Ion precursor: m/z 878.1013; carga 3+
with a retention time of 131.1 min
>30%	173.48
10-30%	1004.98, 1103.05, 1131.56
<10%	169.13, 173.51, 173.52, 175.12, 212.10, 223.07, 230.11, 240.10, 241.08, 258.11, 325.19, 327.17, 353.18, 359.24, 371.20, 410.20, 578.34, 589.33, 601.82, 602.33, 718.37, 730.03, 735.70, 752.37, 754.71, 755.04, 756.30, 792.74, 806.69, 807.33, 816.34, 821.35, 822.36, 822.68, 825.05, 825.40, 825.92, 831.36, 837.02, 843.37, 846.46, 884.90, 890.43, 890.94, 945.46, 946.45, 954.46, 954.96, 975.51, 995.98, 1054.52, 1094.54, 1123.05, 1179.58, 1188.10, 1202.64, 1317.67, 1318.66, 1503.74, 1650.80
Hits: {"EQLGPVTQEFWDNLEKETEALR": "99%"}
Modifications: none | Molecular formula: C116H178N30O40 | Monoisotopic mass: 2631.2817 Da | Precursor mass error: +0.2 ppm | Bonds covered: 17 of 21 | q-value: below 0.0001 | Measured neutral mass: 2631.282 Da
Peak annotations:
175.12	y1
230.11	a2
240.10	b2-H2O
241.08	b2-NH3
258.11	b2
353.18	b3-H2O
359.24	y3
371.20	b3
410.20	b4-H2O
589.33	y5
601.82	y10 2+
602.33	y10 2+ iso1
718.37	y6
752.37	y12 2+
754.71	y19 3+
755.04	y19 3+ iso1
825.92	y13 2+
846.46	y7
890.43	y14 2+
890.94	y14 2+ iso1
945.46	y15-H2O 2+
954.46	y15 2+
954.96	y15 2+ iso1
975.51	y8
995.98	y16-H2O 2+
1004.98	y16 2+
1054.52	y17 2+
1094.54	y18-NH3 2+
1103.05	y18 2+
1123.05	y19-NH3 2+
1131.56	y19 2+
1179.58	y20-NH3 2+
1188.10	y20 2+
1202.64	y10
1317.67	y11
1503.74	y12
1650.80	y13

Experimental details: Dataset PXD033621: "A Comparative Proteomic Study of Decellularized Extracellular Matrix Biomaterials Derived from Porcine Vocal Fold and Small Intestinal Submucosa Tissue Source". The sample was sourced from Sus scrofa. The sample: material: vocal fold; treatment: decellularized. The digestion used trypsin. Measurements were performed with Orbitrap Fusion as the instrument.